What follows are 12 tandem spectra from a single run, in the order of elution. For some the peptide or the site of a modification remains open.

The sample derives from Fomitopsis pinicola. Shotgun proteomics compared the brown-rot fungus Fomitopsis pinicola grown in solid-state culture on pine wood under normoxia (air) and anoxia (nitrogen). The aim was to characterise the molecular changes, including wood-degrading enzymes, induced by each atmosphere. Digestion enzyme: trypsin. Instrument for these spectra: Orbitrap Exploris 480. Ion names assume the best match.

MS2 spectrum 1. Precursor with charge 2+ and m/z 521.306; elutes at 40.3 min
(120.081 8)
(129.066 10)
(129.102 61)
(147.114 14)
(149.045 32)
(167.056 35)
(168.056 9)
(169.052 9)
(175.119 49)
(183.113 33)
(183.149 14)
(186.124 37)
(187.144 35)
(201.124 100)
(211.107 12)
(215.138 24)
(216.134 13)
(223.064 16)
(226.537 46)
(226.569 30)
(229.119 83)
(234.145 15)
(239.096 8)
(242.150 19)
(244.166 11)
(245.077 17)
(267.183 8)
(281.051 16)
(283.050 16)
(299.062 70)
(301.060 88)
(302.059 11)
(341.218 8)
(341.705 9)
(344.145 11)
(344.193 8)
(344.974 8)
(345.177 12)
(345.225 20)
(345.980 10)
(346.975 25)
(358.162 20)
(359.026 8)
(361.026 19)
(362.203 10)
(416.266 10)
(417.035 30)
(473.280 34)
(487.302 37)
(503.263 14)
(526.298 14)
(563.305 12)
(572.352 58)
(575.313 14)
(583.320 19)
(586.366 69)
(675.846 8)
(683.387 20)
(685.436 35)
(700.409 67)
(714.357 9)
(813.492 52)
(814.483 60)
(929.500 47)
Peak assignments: y1 = 175.119, y3 = 345.225, y4 = 473.280, y5 = 572.352, y6 = 700.409, y7 = 813.492, b2 = 229.119, y6-NH3 = 683.387, b2-H2O = 211.107, a2 = 201.124, internal VIQ = 341.218
Ranking:
1. EVIQVQGIR [0.99]
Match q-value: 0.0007

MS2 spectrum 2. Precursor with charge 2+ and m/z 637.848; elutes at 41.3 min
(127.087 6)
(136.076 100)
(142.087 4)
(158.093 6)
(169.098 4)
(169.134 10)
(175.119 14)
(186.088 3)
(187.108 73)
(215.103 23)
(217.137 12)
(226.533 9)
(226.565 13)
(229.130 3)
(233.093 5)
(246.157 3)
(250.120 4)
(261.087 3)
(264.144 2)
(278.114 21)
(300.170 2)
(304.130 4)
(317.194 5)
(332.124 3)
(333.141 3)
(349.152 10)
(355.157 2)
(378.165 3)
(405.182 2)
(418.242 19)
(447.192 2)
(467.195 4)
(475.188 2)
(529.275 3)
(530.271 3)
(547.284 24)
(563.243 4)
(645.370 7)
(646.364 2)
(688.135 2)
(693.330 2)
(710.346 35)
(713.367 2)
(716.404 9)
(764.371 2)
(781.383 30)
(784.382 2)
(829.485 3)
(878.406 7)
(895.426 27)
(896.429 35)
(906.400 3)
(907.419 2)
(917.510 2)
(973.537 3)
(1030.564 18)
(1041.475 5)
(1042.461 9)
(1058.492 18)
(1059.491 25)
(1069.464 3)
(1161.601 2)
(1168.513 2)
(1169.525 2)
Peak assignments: y1 = 175.119, y6 = 645.370, y7 = 716.404, y8 = 829.485, y10 = 973.537, y11 = 1030.564, y12 = 1161.601, y1-NH3 = 158.093, a2 = 217.137
Ranking:
1. IMGGSLAGSQVVR [0.90]
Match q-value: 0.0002
Probably co-isolated: DVYNAYETAAR, 2+, precursor 636.80. Ions: b2 = 215.103, y2 = 246.157, y3 = 317.194, b3 = 378.165, y4 = 418.242, y5 = 547.284, b5 = 563.243, y6 = 710.346, y7 = 781.383, y8 = 895.426, y9 = 1058.492

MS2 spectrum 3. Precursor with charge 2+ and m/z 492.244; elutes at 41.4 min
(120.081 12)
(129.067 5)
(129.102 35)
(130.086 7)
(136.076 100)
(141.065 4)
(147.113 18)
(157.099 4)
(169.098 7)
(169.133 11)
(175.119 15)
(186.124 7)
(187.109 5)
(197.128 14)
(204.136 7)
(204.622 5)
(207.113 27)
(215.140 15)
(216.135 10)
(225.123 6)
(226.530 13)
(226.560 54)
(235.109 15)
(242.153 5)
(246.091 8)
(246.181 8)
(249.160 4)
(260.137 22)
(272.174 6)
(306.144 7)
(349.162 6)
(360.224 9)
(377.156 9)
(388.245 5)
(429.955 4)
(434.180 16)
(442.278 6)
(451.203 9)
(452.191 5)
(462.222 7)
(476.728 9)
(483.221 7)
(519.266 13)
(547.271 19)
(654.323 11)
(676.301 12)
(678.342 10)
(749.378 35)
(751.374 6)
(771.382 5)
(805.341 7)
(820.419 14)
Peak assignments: y1 = 175.119, y5 = 678.342, y6 = 749.378, y7 = 820.419, b2 = 235.109, b3 = 306.144, a2 = 207.113, imm(Y) = 136.076
Ranking:
1. YAAMQMIR [0.95]
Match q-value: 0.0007

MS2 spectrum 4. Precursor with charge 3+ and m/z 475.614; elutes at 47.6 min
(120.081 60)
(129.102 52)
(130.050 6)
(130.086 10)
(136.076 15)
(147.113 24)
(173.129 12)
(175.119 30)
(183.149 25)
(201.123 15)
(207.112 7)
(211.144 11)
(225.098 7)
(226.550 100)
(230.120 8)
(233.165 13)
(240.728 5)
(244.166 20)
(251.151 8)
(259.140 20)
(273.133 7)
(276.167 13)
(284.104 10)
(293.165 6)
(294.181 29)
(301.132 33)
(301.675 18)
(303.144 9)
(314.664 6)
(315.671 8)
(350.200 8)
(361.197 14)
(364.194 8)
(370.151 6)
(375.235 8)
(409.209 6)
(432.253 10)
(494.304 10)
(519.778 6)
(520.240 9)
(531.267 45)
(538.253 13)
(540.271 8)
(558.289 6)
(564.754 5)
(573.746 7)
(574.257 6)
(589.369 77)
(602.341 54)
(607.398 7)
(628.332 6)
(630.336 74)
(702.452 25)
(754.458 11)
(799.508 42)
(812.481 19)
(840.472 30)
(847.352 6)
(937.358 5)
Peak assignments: y1 = 147.113, y2 = 244.166, y4 = 494.304, y5 = 607.398, y6 = 754.458, b6 = 558.289, y1-H2O = 129.102, y1-NH3 = 130.086, y3-NH3 = 364.194, b3-H2O++ = 120.081, b6-H2O = 540.271
Ranking:
1. GKADVSIFILHPK [0.90]
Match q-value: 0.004

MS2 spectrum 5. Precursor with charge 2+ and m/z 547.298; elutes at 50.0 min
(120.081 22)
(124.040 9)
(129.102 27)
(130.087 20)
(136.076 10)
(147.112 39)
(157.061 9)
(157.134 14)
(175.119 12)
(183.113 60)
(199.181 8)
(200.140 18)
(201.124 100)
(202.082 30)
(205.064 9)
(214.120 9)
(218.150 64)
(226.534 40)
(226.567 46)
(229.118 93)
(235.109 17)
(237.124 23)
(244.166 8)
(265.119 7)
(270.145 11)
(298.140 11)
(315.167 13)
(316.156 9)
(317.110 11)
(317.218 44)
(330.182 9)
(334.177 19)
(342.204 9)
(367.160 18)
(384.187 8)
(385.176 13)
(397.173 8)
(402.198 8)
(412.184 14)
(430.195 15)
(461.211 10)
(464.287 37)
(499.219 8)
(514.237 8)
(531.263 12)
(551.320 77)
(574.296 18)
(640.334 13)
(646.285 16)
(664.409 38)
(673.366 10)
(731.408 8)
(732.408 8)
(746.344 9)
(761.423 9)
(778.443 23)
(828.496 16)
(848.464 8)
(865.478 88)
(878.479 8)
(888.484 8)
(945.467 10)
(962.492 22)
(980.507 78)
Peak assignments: y1 = 147.112, y2 = 218.150, y3 = 317.218, y4 = 464.287, y5 = 551.320, y6 = 664.409, y7 = 778.443, y8 = 865.478, y9 = 980.507, b2 = 229.118, b4 = 430.195, y1-H2O = 129.102, y1-NH3 = 130.087, y2-H2O = 200.140, y7-NH3 = 761.423, y9-H2O = 962.492, b3-H2O = 298.140, b4-H2O = 412.184, a2 = 201.124, a4 = 402.198, internal SN = 202.082, internal SF = 235.109, internal SNL = 315.167, internal DSN = 317.110, internal SFV = 334.177, imm(F) = 120.081
Ranking:
1. LDSNLSFVAK [0.99]
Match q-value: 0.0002

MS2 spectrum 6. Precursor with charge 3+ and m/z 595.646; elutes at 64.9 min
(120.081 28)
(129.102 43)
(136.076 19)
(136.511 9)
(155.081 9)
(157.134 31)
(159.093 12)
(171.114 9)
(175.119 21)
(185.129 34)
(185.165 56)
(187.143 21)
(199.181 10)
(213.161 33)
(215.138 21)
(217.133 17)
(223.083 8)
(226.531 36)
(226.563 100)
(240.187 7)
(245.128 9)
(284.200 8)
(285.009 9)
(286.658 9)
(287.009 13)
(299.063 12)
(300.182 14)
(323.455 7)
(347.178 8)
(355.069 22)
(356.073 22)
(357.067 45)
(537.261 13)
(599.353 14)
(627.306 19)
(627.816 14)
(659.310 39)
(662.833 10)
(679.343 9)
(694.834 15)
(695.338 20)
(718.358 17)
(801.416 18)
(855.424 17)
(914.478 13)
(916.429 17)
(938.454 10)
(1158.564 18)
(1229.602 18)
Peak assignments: y1 = 175.119, y6 = 718.358, y7 = 855.424, y9++ = 537.261, y11++ = 659.310, y12++ = 694.834, b2 = 213.161, y12-CH4SO++ = 662.833, a2 = 185.165, imm(F) = 120.081, imm(W) = 159.093, y12++ isotope = 695.338
Ranking:
1. VLLAAPFAM[+15.9949]HSWNGVR [0.90]
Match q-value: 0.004

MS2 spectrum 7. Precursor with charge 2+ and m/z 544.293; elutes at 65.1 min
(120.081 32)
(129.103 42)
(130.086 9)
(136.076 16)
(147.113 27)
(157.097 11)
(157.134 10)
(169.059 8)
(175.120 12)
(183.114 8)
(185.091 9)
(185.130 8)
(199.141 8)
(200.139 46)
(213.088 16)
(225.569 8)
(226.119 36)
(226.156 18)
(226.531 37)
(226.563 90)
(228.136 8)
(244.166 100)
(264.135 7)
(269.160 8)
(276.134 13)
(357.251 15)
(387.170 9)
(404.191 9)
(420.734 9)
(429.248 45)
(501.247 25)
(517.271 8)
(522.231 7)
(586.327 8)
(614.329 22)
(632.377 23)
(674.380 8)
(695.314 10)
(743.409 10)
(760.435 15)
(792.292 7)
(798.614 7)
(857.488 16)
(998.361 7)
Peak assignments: y1 = 147.113, y2 = 244.166, y3 = 357.251, y5 = 632.377, y6 = 760.435, y7 = 857.488, y7++ = 429.248, y1-H2O = 129.103, y1-NH3 = 130.086, y2-H2O = 226.156, y6-NH3 = 743.409, y7-NH3++ = 420.734, b2-H2O = 213.088, internal QFQ = 404.191, internal PQFQ = 501.247, internal PQFQI = 614.329, imm(F) = 120.081
Ranking:
1. [+42.0106]-TSPQFQIPK [0.99]
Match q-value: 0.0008

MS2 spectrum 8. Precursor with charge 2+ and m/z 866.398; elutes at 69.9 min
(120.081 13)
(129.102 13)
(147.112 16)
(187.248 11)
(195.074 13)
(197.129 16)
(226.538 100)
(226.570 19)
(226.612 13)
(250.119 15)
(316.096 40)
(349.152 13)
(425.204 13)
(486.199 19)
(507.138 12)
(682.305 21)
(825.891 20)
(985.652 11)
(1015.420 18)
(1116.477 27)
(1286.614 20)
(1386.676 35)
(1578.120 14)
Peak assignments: y1 = 147.112, y3 = 425.204, y6 = 682.305, y9 = 1015.420, y10 = 1116.477, y12 = 1286.614, y1-H2O = 129.102, b3-NH3 = 316.096, b5-NH3 = 486.199, imm(F) = 120.081
Ranking:
1. QGM[+15.9949]LGLTFADAADYDK [0.90]
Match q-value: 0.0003

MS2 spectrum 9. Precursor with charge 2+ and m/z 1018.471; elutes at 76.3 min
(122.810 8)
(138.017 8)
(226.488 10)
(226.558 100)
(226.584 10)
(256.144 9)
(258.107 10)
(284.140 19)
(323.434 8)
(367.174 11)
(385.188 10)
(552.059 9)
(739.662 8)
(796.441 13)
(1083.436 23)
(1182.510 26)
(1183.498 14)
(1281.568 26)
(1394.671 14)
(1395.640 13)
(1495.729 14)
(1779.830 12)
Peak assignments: y10 = 1083.436, y11 = 1182.510, y12 = 1281.568, y13 = 1394.671, y14 = 1495.729, b2 = 258.107, internal PWT = 385.188
Ranking:
1. EQPWTLVVDDNYGEGSAR [0.90]
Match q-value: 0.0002

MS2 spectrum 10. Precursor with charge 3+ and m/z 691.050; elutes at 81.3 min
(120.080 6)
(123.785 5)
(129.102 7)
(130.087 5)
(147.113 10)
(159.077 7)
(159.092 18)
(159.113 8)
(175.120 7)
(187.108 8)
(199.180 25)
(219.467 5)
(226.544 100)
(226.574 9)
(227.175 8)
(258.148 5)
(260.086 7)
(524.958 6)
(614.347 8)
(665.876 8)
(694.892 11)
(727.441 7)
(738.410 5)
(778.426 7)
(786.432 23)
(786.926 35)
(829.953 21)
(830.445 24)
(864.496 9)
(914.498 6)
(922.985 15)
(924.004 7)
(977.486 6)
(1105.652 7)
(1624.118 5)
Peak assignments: y1 = 175.120, y11++ = 665.876, y14++ = 786.432, y15++ = 829.953, y16++ = 922.985, b2 = 227.175, a2 = 199.180, imm(W) = 159.092
Ranking:
1. LIWSPSGPSYTPLEVLRR [0.90]
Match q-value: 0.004

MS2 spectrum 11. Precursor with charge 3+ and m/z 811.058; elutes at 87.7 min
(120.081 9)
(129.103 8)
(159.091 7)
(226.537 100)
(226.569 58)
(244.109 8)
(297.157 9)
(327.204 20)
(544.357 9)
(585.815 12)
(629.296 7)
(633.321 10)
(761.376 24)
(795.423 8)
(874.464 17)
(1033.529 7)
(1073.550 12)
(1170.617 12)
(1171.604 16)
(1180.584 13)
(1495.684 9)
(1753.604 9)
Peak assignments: y5 = 633.321, y6 = 761.376, y7 = 874.464, y9 = 1073.550, y10 = 1170.617, y10++ = 585.815, internal PAQ = 297.157, imm(W) = 159.091
Ranking:
1. MNGTDAIGWIDSPAQLQETVER [0.60]
2. none of these [0.40]

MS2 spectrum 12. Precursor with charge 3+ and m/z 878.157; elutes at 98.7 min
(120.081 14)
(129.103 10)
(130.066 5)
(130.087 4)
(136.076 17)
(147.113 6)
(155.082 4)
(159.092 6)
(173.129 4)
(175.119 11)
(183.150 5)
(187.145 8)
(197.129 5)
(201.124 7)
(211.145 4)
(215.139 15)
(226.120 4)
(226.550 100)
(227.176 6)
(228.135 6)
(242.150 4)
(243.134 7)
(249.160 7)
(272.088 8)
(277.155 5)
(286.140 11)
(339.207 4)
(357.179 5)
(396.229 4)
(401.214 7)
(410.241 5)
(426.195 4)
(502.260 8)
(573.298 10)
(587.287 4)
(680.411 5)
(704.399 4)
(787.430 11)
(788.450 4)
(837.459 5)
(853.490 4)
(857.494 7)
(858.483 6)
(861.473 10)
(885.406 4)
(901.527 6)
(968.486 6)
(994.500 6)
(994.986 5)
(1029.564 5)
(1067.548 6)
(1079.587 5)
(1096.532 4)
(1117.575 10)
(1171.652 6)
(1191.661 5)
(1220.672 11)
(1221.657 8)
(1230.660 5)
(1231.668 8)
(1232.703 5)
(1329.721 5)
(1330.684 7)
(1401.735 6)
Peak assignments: y1 = 175.119, y3 = 401.214, y4 = 502.260, y5 = 573.298, y7 = 787.430, y9 = 1029.564, y24++ = 1231.668, b9 = 853.490, b13 = 1191.661, b4-H2O = 339.207
Ranking:
1. VAVSSPQLAPAGIILDAELTLATPER [0.90]
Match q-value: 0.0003